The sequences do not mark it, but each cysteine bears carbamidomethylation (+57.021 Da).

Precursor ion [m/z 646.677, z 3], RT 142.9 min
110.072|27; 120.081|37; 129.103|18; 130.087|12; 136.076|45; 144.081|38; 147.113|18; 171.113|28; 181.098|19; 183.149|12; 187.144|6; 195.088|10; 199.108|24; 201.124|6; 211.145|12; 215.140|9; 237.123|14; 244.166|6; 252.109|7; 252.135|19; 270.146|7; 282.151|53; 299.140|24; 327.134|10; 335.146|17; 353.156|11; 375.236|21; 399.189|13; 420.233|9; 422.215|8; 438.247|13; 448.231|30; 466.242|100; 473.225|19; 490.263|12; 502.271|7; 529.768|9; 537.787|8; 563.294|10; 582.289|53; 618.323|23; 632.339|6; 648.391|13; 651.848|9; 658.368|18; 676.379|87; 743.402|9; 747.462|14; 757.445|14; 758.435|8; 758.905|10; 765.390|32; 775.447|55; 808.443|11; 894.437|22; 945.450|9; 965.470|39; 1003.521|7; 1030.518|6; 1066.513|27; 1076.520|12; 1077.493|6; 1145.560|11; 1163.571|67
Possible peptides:
1) HGGTIPIVPTAEFQDRIS, probability 99%
Chemical formula: C86H136N24O27 | Theoretical neutral mass: 1937.0007 Da | Share of listed intensity explained: 73% | Protein match: Glutamate dehydrogenase 1, mitochondrial (GLUD1, P00367) | Protein's organism: Homo sapiens | Observed mass: 1937.009 Da | Order not fixed by the main ion series: H1-G2, R16-S18
Fragment annotation: 110.072 imm(H), 120.081 imm(F), 171.113 internal PT-28, 181.098 internal PT-18, 183.149 internal IP-28, 187.144 internal TI-28, 195.088 b2, 199.108 internal PT, 201.124 y2-18, 211.145 internal IP, 215.140 internal TI, 237.123 y4-17^2+, 252.109 b3, 252.135 internal PTA-18, 270.146 internal PTA, 282.151 b6^2+, 335.146 b4-18, 353.156 b4, 375.236 y3, 399.189 internal PTAE, 438.247 a5, 448.231 b5-18, 466.242 b5, 490.263 y4, 563.294 b6, 582.289 y10^2+, 618.323 y5, 651.848 b13-18^2+, 658.368 b7-18, 676.379 b7, 765.390 y6, 775.447 b8, 894.437 y7, 965.470 y8, 1066.513 y9, 1145.560 y10-18, 1163.571 y10

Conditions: organism=Homo sapiens. Peptides were fragmented with HCD.